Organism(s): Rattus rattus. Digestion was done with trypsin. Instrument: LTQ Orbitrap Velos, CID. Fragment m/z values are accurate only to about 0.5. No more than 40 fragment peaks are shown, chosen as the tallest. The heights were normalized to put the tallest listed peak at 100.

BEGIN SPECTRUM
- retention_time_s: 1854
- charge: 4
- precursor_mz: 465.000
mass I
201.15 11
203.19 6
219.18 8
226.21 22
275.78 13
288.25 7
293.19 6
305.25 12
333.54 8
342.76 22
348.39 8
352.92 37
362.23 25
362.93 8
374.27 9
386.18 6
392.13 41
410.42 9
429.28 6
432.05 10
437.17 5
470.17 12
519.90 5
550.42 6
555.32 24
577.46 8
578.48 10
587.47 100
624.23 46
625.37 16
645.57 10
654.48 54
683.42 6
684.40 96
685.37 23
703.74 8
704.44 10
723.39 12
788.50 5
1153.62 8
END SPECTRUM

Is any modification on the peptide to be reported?
Yes, this peptide has an iTRAQ 8-plex tag on the N-terminus and an iTRAQ 8-plex tag on K11.

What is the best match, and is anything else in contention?
(itraq8)-SYEPQEDPGVK(itraq8)
Confidence: confident

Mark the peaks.
226.21 = y1 2+, 275.78 = y2 2+, 342.76 = b3 2+, 352.92 = y4 2+, 392.13 = b1, 410.42 = y5 2+, 519.90 = b6 2+, 550.42 = y2, 555.32 = b2, 577.46 = b7 2+, 578.48 = y8-H2O 2+, 587.47 = y8 2+, 645.57 = b9-H2O 2+, 654.48 = b9 2+, 684.40 = b3, 685.37 = b3 M+1, 703.74 = b10 2+, 704.44 = y4, 1153.62 = b7

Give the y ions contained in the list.
y1, y2, y4, y5 and y8.